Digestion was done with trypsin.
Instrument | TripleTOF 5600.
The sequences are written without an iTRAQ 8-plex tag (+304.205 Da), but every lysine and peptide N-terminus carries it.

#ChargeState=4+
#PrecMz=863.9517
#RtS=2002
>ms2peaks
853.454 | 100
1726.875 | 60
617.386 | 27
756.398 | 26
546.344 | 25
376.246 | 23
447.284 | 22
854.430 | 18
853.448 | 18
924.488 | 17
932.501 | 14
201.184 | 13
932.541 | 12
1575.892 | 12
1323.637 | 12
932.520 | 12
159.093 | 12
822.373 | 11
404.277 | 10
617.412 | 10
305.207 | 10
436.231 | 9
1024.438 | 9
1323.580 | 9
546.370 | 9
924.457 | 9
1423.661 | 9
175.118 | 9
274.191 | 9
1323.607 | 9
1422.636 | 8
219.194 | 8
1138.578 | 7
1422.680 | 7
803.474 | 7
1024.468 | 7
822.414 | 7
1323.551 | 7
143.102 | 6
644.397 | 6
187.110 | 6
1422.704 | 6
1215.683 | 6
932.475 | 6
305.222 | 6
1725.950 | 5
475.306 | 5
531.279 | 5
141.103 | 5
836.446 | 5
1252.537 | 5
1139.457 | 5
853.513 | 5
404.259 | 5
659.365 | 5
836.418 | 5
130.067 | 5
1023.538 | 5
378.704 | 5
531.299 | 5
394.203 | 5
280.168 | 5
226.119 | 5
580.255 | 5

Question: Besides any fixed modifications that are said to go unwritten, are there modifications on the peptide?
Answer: Modifications to report: none.

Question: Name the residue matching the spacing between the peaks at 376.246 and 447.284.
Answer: For a gap of 71.038, the match is alanine (A), with residue mass 71.037.

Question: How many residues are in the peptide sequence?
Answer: Length: 27 residues.

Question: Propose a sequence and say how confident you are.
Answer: AAVAWEPNKPLSVEDVDVAPPQAGEVR (99%)

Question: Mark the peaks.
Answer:
y8 853.45
b4 617.39
y7 756.40
b1 376.25
b2 447.28
y9 924.49
b9 1575.89
b6 932.52
immonium W 159.09
y1 175.12
y2 274.19
y11 1138.58
b5 803.47
PNK internal 644.40
b17++ 1215.68
y5 531.28
y8-NH3 836.42
y10 1023.54
y7++ 378.70
PQ internal 226.12